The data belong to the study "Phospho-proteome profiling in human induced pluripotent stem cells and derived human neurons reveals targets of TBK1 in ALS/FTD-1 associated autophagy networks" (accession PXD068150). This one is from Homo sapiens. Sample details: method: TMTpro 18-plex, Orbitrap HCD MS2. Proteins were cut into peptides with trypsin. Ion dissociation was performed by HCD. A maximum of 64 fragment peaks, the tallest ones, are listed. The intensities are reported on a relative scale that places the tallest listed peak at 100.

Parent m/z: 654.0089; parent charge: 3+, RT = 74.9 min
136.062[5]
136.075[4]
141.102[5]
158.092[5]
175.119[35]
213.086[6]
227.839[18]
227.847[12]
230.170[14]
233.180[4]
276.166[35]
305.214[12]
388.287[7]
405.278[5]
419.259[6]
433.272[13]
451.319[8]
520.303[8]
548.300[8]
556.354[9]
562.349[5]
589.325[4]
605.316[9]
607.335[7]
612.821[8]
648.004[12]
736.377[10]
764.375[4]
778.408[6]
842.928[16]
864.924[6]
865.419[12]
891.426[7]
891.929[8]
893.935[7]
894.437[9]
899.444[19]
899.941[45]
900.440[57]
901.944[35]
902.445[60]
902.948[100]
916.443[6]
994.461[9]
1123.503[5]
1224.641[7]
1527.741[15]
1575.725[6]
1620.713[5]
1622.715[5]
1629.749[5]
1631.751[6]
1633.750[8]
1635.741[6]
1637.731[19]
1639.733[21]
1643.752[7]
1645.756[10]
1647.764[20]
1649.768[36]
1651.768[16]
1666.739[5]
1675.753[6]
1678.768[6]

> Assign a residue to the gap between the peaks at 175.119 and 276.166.
The difference is 101.047, which corresponds to threonine (T), residue mass 101.048.

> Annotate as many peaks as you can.
y1 +R	175.119
y2 +T	276.166
y4(2+) +K(+304.21)E	419.259
y6(2+) +EE	548.300
y7 +E	1224.641
y7(2+)	612.821
y10 +SSE	1527.741
y10(2+)	764.375
b1 +(+304.21)-Q	433.272
b2 +S	520.303
b3 +S	607.335
b4 +E	736.377
b5 +E	865.419
b6 +E	994.461
b7 +E	1123.503
b8(2+) +K(+304.21)	778.408
b9(2+) +E	842.928
y1-NH3	158.092
b3-H2O	589.325
a1	405.278
p-H2O(3+)	648.004
intact tag	305.214

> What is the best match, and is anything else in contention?
(+304.21)-QSSEEEEK(+304.21)ETR, almost certain, 99%